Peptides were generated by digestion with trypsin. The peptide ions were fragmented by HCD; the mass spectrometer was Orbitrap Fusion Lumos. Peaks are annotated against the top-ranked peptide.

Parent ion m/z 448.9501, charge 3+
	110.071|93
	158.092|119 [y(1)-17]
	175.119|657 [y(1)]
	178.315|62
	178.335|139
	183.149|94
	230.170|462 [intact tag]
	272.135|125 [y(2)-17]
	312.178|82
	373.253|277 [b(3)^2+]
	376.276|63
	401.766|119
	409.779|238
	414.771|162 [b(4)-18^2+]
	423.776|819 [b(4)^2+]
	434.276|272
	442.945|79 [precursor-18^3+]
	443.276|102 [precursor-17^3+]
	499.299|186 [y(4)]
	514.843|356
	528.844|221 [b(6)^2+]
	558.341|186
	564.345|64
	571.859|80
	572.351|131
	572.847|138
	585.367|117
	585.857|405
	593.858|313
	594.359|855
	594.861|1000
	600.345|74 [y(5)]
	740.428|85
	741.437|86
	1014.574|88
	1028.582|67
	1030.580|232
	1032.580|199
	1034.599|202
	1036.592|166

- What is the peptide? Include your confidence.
  [+229.1629]-GTK[+229.1629]TPINR
ID confidence: 0.99

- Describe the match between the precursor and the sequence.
  theoretical_mz=448.9503; error=-0.5 ppm.

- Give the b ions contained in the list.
  b3, b4 and b6.